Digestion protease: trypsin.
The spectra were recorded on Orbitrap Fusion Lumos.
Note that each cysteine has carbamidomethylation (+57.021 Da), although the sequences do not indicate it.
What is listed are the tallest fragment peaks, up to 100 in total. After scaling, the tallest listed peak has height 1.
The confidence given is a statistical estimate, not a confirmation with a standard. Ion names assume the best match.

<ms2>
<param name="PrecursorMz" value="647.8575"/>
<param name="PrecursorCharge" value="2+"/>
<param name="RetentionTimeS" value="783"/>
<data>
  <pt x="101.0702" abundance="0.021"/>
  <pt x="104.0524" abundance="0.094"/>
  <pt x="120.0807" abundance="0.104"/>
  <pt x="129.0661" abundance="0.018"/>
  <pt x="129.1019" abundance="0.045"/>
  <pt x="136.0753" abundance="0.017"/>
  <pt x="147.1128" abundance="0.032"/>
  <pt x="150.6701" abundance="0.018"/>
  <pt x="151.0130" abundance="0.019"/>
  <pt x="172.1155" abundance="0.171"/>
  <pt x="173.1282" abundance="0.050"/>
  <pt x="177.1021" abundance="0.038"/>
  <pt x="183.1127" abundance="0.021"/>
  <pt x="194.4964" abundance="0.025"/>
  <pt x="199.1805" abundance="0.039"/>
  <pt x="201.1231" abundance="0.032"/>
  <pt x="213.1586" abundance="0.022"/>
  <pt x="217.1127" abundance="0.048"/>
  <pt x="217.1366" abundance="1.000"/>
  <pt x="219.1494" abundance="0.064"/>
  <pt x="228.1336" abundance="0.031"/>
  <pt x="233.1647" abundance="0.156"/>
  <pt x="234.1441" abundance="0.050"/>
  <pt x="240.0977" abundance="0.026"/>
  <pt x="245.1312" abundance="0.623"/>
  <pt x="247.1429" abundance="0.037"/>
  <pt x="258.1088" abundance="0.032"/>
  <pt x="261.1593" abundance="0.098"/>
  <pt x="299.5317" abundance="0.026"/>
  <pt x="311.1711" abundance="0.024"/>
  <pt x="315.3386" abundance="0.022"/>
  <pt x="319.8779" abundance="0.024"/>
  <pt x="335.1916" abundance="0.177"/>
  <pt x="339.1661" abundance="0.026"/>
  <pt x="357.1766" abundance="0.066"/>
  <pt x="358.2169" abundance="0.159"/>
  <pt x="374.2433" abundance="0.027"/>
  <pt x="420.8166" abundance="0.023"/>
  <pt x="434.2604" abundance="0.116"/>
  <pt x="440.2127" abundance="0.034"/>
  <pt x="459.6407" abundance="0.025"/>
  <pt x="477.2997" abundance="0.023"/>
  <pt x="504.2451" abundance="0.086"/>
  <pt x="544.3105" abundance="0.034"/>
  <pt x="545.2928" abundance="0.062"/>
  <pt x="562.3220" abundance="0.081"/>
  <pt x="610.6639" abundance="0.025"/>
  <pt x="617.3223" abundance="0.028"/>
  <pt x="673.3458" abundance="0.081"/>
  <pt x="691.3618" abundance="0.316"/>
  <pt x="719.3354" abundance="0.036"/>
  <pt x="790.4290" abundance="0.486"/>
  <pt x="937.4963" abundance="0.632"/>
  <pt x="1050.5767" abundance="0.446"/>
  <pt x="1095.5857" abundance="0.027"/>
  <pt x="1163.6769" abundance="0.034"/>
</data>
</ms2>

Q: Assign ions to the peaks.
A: 101.0702 [imm Q] | 104.0524 [imm M] | 120.0807 [imm F] | 129.1019 [y1-H2O] | 147.1128 [y1] | 173.1282 [internal VT-CO] | 183.1127 [internal VT-H2O] | 201.1231 [internal VT] | 217.1366 [a2] | 219.1494 [internal FV-CO] | 228.1336 [internal QV] | 233.1647 [internal LF-CO] | 234.1441 [y2] | 240.0977 [internal EQ-H2O] | 245.1312 [b2] | 247.1429 [internal FV] | 258.1088 [internal EQ] | 261.1593 [internal LF] | 335.1916 [y3] | 339.1661 [internal VEQ-H2O] | 357.1766 [internal VEQ] | 358.2169 [b3] | 374.2433 [internal LLF] | 434.2604 [y4] | 504.2451 [internal FVEQ] | 544.3105 [y5-H2O] | 545.2928 [y5-NH3] | 562.3220 [y5] | 673.3458 [y6-H2O] | 691.3618 [y6] | 790.4290 [y7] | 937.4963 [y8] | 1050.5767 [y9] | 1163.6769 [y10]

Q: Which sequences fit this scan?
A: MLLFVEQVTSK
Reliability: 0.99